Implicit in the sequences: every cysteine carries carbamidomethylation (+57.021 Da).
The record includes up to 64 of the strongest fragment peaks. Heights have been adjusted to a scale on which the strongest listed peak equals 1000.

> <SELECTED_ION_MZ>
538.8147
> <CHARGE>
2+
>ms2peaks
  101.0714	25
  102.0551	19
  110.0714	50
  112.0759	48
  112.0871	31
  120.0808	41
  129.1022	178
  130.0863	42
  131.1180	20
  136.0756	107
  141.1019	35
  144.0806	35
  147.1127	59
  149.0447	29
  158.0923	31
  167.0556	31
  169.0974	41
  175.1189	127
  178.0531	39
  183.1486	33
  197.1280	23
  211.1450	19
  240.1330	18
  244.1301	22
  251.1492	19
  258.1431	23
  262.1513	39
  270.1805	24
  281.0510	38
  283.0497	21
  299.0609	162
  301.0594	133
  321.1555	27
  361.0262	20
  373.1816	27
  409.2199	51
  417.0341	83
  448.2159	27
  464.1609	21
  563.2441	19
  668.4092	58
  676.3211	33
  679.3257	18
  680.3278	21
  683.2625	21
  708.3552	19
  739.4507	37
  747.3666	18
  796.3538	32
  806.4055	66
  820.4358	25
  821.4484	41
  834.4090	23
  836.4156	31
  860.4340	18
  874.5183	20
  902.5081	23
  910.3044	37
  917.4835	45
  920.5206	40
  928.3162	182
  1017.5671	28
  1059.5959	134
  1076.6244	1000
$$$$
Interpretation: RVIVAEAYR, probability 0.90
Calculated mass: 1075.6138 Da; Explained intensity: 42%
Peak identities:
1076.6244 → precursor
175.1189 → y1
136.0756 → immonium Y
668.4092 → b6
409.2199 → y3
821.4484 → y7
920.5206 → y8
739.4507 → b7
158.0923 → y1-NH3
112.0871 → immonium R-NH3
321.1555 → y2-NH3
902.5081 → b8
874.5183 → a8
102.0551 → immonium E

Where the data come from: Digested with trypsin. The peak lists were processed by MaxQuant, which moves fragments of known charge to their 1+ m/z.